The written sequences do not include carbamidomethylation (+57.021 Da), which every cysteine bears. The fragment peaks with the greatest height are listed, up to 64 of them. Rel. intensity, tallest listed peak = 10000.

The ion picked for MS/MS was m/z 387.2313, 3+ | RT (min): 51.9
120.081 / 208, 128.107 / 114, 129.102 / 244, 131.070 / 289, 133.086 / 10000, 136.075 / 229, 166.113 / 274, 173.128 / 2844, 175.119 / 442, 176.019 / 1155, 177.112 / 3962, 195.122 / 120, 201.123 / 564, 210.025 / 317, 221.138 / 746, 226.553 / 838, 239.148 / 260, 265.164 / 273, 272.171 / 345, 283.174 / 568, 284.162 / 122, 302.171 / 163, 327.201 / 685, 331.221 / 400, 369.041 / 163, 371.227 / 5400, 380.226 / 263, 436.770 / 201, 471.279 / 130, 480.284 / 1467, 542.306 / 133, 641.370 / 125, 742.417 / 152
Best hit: SLSLTVLDRR, 99%
Modified residues: none
Molecular formula: C49H90N16O16
Monoisotopic mass: 1158.6721 Da
Intensity explained: 38%
Cleavages seen: 5 of 9
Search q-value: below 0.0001
Organism: Fervidobacterium pennivorans
Measured neutral mass: 1158.672 Da
Termini: one end was not made by the enzyme
Residues the ladder does not order: S1-L2, T5-D8
Labelled peaks: 371.23: y6-H2O++; 173.13: a2; 480.28: y8++; 201.12: b2; 175.12: y1; 331.22: y2; 166.11: y2++; 380.23: y6++; 436.77: y7++; 302.17: int SLT; 742.42: y6-NH3; 542.31: y4-NH3; 471.28: y8-H2O++; 641.37: y5-NH3; 284.16: int SLT-H2O

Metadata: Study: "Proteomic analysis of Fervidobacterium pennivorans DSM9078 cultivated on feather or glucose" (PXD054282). organism=Fervidobacterium pennivorans DSM 9078. Experimental condition: strain: DSM 9078; genome: CP003260. The protease here was trypsin. The experiment used Orbitrap Exploris 480 as its mass spectrometer.